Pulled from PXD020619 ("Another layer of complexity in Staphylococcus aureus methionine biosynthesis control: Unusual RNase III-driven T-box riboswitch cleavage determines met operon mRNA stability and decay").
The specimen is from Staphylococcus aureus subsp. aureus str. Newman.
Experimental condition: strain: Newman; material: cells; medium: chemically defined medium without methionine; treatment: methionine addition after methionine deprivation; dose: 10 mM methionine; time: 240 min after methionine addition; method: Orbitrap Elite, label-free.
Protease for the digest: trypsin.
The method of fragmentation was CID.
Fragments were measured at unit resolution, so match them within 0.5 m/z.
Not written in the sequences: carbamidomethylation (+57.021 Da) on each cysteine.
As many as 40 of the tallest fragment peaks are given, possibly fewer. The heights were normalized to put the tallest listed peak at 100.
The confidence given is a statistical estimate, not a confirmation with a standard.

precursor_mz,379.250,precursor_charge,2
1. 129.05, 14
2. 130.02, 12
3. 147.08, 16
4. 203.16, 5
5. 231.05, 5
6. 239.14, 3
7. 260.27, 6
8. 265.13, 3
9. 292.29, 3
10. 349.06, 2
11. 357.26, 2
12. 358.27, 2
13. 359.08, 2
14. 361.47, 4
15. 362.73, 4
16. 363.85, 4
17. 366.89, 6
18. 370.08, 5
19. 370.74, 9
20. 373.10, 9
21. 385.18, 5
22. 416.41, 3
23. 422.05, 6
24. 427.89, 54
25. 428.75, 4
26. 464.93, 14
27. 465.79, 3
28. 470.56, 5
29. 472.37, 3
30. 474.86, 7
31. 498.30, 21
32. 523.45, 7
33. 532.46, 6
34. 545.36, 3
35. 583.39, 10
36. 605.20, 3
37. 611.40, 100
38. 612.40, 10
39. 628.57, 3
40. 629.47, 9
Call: QGKALLK [70%] / KAQAVIK [20%]
More than one sequence is compatible with the scan.
Peak annotations, taking the likeliest candidate: 129.05 is y1-H2O; 147.08 is y1; 260.27 is y2; 357.26 is a4; 373.10 is y3; 385.18 is b4; 498.30 is b5; 583.39 is a6; 611.40 is b6; 629.47 is y6